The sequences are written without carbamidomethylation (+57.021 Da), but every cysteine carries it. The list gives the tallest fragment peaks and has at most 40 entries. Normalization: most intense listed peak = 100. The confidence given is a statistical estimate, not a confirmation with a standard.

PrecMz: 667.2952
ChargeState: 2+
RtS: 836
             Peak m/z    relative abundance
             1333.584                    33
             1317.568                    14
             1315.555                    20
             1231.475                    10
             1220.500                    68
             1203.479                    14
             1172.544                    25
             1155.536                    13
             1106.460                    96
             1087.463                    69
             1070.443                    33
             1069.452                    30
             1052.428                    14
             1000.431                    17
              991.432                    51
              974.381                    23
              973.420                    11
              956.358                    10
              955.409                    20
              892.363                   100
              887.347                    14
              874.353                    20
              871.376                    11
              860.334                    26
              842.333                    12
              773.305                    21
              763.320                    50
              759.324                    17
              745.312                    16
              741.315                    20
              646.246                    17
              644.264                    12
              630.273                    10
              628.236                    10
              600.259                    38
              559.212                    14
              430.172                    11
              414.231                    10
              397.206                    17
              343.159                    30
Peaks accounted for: {"343.159": "b_3", "430.172": "internal-EYH", "559.212": "internal-EYHE", "600.259": "y_5", "745.312": "y_6-H2O", "763.320": "y_6", "874.353": "y_7-H2O", "892.363": "y_7", "973.420": "y_8-H2O", "991.432": "y_8", "1000.431": "b_8", "1069.452": "b_9-H2O", "1070.443": "b_9-NH3", "1087.463": "b_9", "1106.460": "y_9", "1203.479": "y_10-NH3", "1220.500": "y_10", "1333.584": "precursor"}
Best hit: LNDVEYHESID, probability 99%
PTMs: none
Calculated monoisotopic mass: 1332.5834 Da
Precursor mass error: -5.6 ppm
Bonds covered: 8 of 10
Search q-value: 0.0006
Observed mass: 1332.576 Da
Stretches of unproven order: H7-E8, I10-D11

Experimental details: Protease: trypsin. The instrument in this experiment was timsTOF Pro.